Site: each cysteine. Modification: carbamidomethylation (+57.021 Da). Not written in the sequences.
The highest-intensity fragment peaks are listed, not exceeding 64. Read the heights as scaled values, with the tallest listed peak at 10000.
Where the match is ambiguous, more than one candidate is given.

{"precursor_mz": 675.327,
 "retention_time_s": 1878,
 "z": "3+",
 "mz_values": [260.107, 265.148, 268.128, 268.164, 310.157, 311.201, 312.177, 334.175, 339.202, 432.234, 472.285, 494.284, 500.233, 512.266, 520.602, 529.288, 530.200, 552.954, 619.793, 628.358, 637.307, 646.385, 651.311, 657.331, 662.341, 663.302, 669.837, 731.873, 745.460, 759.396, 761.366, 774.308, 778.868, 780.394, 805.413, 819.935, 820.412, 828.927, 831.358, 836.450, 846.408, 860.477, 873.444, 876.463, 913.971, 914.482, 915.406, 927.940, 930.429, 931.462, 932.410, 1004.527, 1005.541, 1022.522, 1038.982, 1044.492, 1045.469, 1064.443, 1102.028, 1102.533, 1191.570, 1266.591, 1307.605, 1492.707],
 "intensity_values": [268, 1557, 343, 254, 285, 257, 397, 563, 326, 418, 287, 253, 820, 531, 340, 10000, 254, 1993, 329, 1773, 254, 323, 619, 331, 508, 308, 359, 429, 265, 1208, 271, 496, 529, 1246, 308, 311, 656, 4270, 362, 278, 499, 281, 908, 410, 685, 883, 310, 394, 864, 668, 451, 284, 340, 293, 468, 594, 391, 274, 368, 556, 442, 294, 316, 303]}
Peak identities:
y(4)^2: 265.148
VPA internal: 268.164
b(3): 334.175
y(3): 432.234
PTSVD internal: 500.233
y(4)-NH3: 512.266
y(4): 529.288
y(5): 628.358
y(6): 759.396
y(7): 873.444
y(9): 1044.492
y(10): 1191.570
y(13): 1492.707
Interpretation: GIYPTSVDFNGNMVPAWR
P(correct): 0.99
Theoretical neutral mass: 2022.9622 Da
Matched intensity: 42%
Backbone bonds with an ion: 9 of 17
Order not shown by the fragments: G1-Y3, P4-T5, S6-D8, N10-G11, A16-R18

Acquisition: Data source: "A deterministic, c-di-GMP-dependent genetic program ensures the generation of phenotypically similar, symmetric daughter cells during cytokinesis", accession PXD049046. Species sampled: Myxococcus xanthus. Conditions of this sample: material: cells; treatment: biotin 100 µM and cephalexin 35 µg/ml; time: 4 h; medium: 1% CTT liquid medium; extract: streptavidin enrichment of biotinylated proteins, on-bead tryptic digest. Protein digestion was performed with trypsin. Mass spectrometer: Orbitrap Exploris 480. Fragmentation method: HCD.